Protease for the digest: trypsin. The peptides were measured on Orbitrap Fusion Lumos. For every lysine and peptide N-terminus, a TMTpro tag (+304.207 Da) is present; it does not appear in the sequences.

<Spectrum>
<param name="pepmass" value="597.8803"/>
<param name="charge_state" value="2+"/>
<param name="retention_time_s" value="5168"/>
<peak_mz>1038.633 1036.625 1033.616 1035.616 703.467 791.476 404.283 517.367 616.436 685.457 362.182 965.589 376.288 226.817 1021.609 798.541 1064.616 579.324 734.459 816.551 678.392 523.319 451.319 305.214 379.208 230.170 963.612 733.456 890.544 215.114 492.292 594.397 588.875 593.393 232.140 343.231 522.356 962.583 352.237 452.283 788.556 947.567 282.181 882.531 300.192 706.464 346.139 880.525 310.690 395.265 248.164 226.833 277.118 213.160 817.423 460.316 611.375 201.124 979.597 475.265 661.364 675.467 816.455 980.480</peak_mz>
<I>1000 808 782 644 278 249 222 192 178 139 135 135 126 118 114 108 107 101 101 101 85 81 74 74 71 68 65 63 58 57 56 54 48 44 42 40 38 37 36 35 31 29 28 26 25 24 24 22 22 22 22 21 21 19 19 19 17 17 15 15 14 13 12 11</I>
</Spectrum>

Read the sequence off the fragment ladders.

Charge 2+ and m/z 597.8803 put the neutral mass of the precursor at 1193.746 Da.

y series, read from the C-terminus, beginning at water plus a proton (19.018):
y2 232.140: +213.122 = tentatively G + R, or N + V, order unknown
y3 379.208: +147.068 = F
y4 492.292: +113.084 = L/I
y5 579.324: +87.032 = S
y6 678.392: +99.068 = V
y7 791.476: +113.084 = L/I
The last y ion falls 403.28 short of MH+, which corresponds to V with the terminal +304.21

b series (read from the N-terminus; start 1.007, a proton):
b1 404.283: +403.276 = V with the terminal +304.21
b2 517.367: +113.084 = L/I
b3 616.436: +99.069 = V
b4 703.467: +87.031 = S
b5 816.551: +113.084 = L/I
b6 963.612: +147.061 = F
Interval from the last b ion to the full peptide (MH+ less H2O): 213.13 = tentatively G + R, or N + V, order unknown

From these steps alone: VLVSLF[213.122 Da]. Read L as L or I.

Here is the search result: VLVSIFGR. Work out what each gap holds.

GR accounts for the 213.122 gap (calc. 213.123).
Whole peptide: calculated 1193.746 Da, measured 1193.746.

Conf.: firm, 99%
Labelled peaks: y2 (232.140); y3 (379.208); y4 (492.292); y5 (579.324); y6 (678.392); y7 (791.476); b1 (404.283); b2 (517.367); b3 (616.436); b4 (703.467); b5 (816.551); b6 (963.612); y2-NH3 (215.114); y3-NH3 (362.182); y4-NH3 (475.265); y6-NH3 (661.364); b4-H2O (685.457); b5-H2O (798.541); a1 (376.288); a4 (675.467); a5 (788.556); parent-H2O(2+) (588.875); internal LVS-H2O (282.181); internal LVS (300.192); intact tag (305.214)